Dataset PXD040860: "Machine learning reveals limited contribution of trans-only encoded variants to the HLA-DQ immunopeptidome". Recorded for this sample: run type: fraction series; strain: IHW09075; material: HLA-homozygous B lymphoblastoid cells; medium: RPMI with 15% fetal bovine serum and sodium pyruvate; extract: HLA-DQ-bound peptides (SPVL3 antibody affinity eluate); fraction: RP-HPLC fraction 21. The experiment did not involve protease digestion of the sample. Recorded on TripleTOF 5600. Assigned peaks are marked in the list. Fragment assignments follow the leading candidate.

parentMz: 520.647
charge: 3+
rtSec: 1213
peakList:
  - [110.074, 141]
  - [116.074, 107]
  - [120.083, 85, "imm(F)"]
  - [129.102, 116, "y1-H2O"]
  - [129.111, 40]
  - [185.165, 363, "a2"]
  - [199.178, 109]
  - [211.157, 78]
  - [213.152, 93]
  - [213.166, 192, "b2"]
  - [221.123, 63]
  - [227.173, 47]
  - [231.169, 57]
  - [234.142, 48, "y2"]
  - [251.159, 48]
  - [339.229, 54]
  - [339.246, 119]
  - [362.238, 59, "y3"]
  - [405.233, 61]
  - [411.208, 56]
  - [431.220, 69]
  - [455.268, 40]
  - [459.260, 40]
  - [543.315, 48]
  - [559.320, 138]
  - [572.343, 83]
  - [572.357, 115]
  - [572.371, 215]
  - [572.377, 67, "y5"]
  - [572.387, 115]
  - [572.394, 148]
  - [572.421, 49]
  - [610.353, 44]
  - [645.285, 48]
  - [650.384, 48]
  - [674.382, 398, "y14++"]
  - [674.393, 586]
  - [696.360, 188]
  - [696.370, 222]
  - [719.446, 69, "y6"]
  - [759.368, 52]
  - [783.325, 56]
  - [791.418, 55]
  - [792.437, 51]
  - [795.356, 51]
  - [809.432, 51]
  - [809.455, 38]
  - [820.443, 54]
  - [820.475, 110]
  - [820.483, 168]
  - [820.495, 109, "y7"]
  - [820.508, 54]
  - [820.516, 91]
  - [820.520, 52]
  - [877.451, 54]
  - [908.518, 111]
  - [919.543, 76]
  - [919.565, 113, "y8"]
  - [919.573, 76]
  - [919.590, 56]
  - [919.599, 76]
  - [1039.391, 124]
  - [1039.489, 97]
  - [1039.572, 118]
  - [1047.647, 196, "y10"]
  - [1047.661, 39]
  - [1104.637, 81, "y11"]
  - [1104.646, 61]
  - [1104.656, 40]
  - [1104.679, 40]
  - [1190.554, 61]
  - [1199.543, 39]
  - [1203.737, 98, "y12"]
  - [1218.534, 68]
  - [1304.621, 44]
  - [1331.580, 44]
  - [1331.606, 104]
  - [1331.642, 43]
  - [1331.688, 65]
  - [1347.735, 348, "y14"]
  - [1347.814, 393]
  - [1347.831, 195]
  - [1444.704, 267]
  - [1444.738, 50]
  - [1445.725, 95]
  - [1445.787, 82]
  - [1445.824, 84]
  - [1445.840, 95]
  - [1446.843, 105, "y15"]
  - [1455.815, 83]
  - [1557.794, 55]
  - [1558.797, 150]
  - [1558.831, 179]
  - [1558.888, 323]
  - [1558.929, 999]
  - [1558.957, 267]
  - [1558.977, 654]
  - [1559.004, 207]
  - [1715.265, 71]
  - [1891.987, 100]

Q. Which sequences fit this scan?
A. LVGSVGGAVTFPLKSK, 0.99

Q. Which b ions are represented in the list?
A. b2.